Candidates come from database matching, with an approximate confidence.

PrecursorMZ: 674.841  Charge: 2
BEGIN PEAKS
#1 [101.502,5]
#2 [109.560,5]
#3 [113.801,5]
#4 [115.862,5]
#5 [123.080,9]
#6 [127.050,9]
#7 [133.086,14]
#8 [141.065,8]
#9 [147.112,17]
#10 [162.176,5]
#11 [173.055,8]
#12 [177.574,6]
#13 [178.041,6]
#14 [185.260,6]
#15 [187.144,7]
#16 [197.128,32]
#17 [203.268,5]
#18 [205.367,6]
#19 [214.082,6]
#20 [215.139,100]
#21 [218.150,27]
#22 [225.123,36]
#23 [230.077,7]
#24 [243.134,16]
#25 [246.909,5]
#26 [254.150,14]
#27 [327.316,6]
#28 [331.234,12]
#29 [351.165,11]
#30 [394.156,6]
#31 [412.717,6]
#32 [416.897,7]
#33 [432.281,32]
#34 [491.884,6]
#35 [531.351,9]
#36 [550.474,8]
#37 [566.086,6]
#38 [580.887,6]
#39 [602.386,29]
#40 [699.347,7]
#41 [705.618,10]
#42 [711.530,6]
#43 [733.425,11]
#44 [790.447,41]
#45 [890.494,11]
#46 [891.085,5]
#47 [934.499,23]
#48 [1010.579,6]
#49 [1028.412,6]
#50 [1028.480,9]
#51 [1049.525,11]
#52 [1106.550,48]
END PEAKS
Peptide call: ELGDGSGMAVTIAK
Conf.: 99%
Mods: none
Intensity explained: 60%
Cleavages seen: 11 of 13
Protein match: Carboxyl-terminal-processing protease (prc, P73458)
Species: Synechocystis sp.
Peaks accounted for:
  147.11 y1
  173.06 int(GD)
  215.14 a2
  218.15 y2
  225.12 b2-H2O
  230.08 int(GDG)
  243.13 b2
  331.23 y3
  432.28 y4
  531.35 y5
  602.39 y6
  733.43 y7
  790.45 y8
  934.50 y10
  1049.53 y11
  1106.55 y12

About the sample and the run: The origin of the sample is Synechocystis sp. PCC 6803. Sample details: strain: PCC 6803 wild type; material: cells; genotype: wild type carrying rhamnose-inducible FLAG-tagged protein plasmid; medium: CD medium, high-density cultivation; time: 24 h after rhamnose induction; extract: anti-FLAG co-immunoprecipitation eluate. The peptides result from digestion with trypsin. Instrument of acquisition: Q Exactive HF. These are deconvoluted peaks, so an ion of higher charge, the precursor included, can appear at its 1+ m/z.